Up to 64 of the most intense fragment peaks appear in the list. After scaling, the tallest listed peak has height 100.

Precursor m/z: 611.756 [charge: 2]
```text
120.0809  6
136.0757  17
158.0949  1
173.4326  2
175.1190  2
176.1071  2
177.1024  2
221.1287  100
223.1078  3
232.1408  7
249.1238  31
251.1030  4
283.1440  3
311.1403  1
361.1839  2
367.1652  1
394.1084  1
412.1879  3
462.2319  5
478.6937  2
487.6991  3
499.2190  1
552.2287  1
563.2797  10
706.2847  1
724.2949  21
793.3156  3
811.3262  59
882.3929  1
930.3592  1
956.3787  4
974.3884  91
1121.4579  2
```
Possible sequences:
1. TFYSC[Carboxymethyl]TTEGR [0.99]
Mods: carboxymethylation on C5
Elemental formula: C51H75N13O20S
Matched intensity: 97%
From protein: Fibronectin (Fn1, P11276)
Protein positions: 370-379
Organism: Mus musculus
Neutral mass: 1221.497 Da
Peak labels:
```text
120.0809  6 <F immonium>
136.0757  17 <Y immonium>
158.0949  1 <y1-NH3>
173.4326  2 <n/a>
175.1190  2 <y1>
176.1071  2 <n/a>
177.1024  2 <n/a>
221.1287  100 <a2>
223.1078  3 <int. YS-CO>
232.1408  7 <y2>
249.1238  31 <b2>
251.1030  4 <int. YS>
283.1440  3 <int. FY-CO>
311.1403  1 <int. FY>
361.1839  2 <y3>
367.1652  1 <n/a>
394.1084  1 <n/a>
412.1879  3 <b3>
462.2319  5 <y4>
478.6937  2 <y8-H2O++>
487.6991  3 <y8++>
499.2190  1 <b4>
552.2287  1 <y9-H2O++>
563.2797  10 <y5>
706.2847  1 <y6-H2O>
724.2949  21 <y6>
793.3156  3 <y7-H2O>
811.3262  59 <y7>
882.3929  1 <n/a>
930.3592  1 <n/a>
956.3787  4 <y8-H2O>
974.3884  91 <y8>
1121.4579  2 <y9>
```

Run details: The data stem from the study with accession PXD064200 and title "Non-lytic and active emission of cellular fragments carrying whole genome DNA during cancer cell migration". organism=Mus musculus. The digest was prepared with trypsin. Measured on Orbitrap Fusion.